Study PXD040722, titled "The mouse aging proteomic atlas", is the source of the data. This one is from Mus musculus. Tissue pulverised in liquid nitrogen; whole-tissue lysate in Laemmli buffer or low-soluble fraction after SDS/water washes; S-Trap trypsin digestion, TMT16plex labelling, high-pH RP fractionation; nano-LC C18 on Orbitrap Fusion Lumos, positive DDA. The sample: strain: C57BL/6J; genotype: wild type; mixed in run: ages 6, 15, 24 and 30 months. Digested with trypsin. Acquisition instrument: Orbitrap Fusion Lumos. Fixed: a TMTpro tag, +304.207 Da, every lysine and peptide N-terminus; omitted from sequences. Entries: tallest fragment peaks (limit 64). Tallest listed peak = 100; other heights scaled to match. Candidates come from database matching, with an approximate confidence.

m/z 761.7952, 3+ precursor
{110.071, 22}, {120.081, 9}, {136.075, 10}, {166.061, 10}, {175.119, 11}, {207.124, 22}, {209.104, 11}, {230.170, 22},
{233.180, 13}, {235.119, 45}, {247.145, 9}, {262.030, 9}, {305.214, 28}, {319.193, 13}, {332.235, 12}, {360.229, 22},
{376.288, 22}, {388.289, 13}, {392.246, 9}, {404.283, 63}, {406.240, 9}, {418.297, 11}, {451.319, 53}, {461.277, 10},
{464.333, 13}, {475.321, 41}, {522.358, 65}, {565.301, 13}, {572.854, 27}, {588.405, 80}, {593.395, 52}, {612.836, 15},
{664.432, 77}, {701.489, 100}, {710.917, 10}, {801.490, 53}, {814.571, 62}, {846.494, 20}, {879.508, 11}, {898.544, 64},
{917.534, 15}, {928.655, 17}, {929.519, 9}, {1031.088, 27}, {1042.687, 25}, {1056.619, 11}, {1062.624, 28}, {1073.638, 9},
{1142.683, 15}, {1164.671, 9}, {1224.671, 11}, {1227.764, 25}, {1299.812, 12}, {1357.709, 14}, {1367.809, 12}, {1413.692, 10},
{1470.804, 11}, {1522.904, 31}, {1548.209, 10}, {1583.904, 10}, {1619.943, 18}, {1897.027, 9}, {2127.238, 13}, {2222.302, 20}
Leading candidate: VALLLLDQGASPHAAAK
Assignment confidence: 0.99
Other candidates: none
Modifications: only the fixed ones
Molecular formula: C91[13C]14H177N23[15N]4O28
Share of listed intensity explained: 63%
Protein match: Ankyrin-3 (Ank3, G5E8K5)
Neutral mass: 2282.364 Da
Order taken from the database: L6-D7, Q8-G9, A10-S11
Fragment assignments:
ion	m/z
y1	451.319
y2	522.358
y3	593.395
y4	664.432
y5	801.490
y6	898.544
y8	1056.619
b1	404.283
b2	475.321
b3	588.405
b4	701.489
b5	814.571
b7	1042.687
b9	1227.764
b13	1619.943
y10-NH3	1224.671
y10-NH3++	612.836
a1	376.288
internal-PH-CO	207.124
internal-HA	209.104
internal-PH	235.119
imm(H)	110.071
cleaved tag	305.214